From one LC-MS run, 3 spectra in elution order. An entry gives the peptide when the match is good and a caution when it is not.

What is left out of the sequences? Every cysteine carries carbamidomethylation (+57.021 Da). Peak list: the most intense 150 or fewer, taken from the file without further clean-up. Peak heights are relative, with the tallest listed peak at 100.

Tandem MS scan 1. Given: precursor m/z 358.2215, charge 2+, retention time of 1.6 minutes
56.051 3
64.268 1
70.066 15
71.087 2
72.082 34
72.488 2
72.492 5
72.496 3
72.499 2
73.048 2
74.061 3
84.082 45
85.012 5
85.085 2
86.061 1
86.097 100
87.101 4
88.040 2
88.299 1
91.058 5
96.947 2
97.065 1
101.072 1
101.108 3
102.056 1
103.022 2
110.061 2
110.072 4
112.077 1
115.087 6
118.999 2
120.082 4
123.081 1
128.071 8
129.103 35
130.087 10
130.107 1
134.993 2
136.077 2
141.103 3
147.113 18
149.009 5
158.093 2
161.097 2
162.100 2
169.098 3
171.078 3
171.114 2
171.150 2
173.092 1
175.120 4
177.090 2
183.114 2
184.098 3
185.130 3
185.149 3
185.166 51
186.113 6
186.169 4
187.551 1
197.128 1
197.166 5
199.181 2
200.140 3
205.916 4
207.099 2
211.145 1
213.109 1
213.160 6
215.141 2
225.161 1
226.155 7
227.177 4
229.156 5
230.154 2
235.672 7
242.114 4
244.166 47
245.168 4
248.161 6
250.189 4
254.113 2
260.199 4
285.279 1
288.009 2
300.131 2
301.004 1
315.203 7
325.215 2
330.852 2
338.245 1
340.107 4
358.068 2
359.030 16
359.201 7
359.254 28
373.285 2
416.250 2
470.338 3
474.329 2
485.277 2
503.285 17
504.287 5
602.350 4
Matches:
- LVSTAPK (prob. 95%)
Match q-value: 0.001
Assigned peaks: 70.066 (imm. P) | 72.082 (imm. V) | 74.061 (imm. T) | 84.082 (imm. K-NH3) | 85.085 (imm. K-NH3 iso1) | 86.097 (imm. L/I) | 87.101 (imm. L/I iso1) | 101.108 (imm. K) | 129.103 (y(1)-H2O) | 130.087 (y(1)-NH3) | 130.107 (y(1)-H2O iso1) | 141.103 (internal AP-CO) | 147.113 (y(1)) | 169.098 (internal AP) | 173.092 (internal TA) | 185.166 (a(2)) | 186.169 (a(2) iso1) | 213.160 (b(2)) | 226.155 (y(2)-H2O) | 244.166 (y(2)) | 245.168 (y(2) iso1) | 315.203 (y(3)) | 416.250 (y(4)) | 485.277 (y(5)-H2O) | 503.285 (y(5)) | 504.287 (y(5) iso1) | 602.350 (y(6))

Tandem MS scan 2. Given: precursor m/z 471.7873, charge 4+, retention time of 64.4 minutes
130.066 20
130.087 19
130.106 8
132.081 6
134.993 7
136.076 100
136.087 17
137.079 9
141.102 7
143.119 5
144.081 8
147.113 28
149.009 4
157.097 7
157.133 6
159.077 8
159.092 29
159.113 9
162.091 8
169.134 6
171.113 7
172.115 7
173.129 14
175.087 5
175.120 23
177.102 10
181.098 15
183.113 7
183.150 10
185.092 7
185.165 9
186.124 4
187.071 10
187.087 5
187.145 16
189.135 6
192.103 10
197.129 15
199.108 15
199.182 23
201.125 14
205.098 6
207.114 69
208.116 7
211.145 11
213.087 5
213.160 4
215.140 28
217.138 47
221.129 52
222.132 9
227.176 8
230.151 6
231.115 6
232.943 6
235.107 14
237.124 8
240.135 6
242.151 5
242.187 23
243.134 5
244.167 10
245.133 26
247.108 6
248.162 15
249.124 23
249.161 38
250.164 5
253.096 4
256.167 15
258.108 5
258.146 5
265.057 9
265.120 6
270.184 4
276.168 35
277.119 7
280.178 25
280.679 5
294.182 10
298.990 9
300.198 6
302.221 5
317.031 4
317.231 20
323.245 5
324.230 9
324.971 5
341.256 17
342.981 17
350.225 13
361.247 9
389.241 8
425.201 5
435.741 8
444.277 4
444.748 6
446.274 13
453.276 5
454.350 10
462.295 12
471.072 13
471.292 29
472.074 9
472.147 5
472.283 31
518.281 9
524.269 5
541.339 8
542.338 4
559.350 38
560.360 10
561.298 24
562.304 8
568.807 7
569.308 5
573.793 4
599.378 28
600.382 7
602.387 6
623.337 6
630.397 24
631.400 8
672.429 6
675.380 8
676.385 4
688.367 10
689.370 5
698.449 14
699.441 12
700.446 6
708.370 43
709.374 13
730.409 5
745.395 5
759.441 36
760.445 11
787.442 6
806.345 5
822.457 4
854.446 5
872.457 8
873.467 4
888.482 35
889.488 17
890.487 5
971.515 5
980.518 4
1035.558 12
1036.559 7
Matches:
- IKVPLKGEYPSLPTITK (prob. 99%)
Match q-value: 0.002
Assigned peaks: 130.087 (y(1)-NH3) | 136.076 (imm. Y) | 137.079 (imm. Y iso1) | 147.113 (y(1)) | 211.145 (b(4)-NH3++) | 230.151 (y(2)-H2O) | 242.187 (b(2)) | 248.162 (y(2)) | 280.178 (y(5)++) | 280.679 (y(5)++ iso1) | 323.245 (b(3)-H2O) | 324.230 (b(3)-NH3) | 341.256 (b(3)) | 361.247 (y(3)) | 462.295 (y(4)) | 541.339 (y(5)-H2O) | 542.338 (y(5)-H2O iso1) | 559.350 (y(5)) | 672.429 (y(6)) | 688.367 (internal PLKGEY) | 689.370 (internal PLKGEY iso1)

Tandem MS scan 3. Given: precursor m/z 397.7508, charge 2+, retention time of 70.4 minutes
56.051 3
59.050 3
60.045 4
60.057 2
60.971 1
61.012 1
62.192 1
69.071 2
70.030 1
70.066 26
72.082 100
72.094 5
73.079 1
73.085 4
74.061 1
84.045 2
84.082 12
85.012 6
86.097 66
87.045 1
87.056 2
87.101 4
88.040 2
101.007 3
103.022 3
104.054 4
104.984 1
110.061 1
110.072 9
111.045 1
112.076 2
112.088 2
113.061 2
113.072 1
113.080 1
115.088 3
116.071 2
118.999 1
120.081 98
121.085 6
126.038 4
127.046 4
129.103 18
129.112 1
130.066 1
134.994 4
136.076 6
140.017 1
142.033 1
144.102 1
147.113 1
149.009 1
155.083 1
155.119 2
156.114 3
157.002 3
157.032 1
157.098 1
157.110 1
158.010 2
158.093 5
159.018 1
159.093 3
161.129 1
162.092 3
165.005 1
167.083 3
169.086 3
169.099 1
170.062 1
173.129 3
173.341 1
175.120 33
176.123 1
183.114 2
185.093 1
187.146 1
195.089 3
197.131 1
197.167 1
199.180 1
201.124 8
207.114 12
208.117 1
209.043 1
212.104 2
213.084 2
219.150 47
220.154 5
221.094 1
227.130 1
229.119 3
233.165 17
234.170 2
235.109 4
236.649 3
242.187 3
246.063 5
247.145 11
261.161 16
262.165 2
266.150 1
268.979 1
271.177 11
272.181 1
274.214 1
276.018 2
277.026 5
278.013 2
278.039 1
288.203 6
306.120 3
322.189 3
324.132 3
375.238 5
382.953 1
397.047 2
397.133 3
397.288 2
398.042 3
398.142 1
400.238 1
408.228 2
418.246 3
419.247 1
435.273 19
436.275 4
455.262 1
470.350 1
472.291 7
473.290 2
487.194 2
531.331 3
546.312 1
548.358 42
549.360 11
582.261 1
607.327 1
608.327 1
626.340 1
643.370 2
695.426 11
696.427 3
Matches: unassigned

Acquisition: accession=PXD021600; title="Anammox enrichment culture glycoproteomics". Species in the dataset: Candidatus Kuenenia stuttgartensis and Candidatus Brocadia sapporoensis. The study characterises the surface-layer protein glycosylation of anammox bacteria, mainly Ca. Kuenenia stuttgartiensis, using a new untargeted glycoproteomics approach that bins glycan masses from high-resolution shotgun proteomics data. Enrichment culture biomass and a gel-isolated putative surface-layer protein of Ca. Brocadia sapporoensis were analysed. Sample conditions: material: enrichment culture biomass. For digestion, trypsin was used. The instrument in this experiment was Q Exactive; ions were fragmented by HCD.